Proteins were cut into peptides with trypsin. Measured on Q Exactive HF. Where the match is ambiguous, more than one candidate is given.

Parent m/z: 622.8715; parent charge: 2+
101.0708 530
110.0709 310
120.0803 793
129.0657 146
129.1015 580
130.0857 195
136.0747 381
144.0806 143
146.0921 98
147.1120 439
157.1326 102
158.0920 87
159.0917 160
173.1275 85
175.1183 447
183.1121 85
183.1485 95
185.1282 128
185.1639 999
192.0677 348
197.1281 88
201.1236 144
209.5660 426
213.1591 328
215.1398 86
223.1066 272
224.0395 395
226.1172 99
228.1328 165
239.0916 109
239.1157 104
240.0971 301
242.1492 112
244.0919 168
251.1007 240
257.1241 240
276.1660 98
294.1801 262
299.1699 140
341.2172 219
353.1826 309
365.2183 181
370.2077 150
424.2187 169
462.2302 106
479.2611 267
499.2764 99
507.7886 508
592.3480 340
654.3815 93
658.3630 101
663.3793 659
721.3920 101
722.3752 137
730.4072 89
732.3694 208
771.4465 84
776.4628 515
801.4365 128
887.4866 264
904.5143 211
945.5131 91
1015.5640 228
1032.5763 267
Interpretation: LVQQLALNAFK
Est. probability: 99%
PTMs: none; Formula: C58H97N15O15; Theoretical neutral mass: 1243.7289 Da; Precursor error: -0.3 ppm; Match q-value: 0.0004
Peak assignments: 101.0708: imm. Q | 120.0803: imm. F | 129.1015: y1-H2O | 130.0857: y1-NH3 | 147.1120: y1 | 157.1326: int LA-CO | 185.1282: int LA | 185.1639: a2 | 213.1591: b2 | 228.1328: int VQ | 242.1492: int QL | 257.1241: int QQ | 294.1801: y2 | 299.1699: int ALN | 341.2172: b3 | 365.2183: y3 | 370.2077: int QQL | 462.2302: y4-NH3 | 479.2611: y4 | 592.3480: y5 | 663.3793: y6 | 776.4628: y7 | 887.4866: y8-NH3 | 904.5143: y8 | 1015.5640: y9-NH3 | 1032.5763: y9